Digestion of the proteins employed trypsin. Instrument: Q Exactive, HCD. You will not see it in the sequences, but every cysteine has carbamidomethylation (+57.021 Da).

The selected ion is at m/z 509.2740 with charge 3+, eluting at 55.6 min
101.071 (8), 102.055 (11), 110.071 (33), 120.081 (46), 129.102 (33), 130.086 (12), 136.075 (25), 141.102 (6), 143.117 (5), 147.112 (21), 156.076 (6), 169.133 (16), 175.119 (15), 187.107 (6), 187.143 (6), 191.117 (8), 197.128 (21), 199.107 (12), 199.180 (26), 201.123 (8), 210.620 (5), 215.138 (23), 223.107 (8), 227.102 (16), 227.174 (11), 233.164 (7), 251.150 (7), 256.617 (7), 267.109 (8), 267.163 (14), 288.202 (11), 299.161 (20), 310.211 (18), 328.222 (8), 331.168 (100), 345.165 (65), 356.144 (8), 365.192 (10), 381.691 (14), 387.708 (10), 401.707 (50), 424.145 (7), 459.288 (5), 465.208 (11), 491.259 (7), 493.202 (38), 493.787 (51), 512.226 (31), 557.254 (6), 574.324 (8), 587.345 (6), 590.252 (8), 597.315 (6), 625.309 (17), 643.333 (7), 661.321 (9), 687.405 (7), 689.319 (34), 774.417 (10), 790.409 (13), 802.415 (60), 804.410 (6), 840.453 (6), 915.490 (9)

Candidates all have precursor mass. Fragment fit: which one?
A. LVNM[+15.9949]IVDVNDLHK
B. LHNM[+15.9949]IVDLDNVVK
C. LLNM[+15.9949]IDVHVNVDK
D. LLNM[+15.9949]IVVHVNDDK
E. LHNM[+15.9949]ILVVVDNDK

Answer: B
Matching b and y ions: 1 for A, 9 for B, 3 for C, 2 for D and 6 for E.

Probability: 0.99
Annotated peaks: 129.102 (y1-H2O); 110.071 (imm H); 512.226 (b4); 147.112 (y1); 625.309 (b5); 130.086 (y1-NH3); 365.192 (b3); 328.222 (y3-NH3); 574.324 (y5); 687.405 (y6); 251.150 (b2); 256.617 (b4++); 597.315 (a5); 459.288 (y4)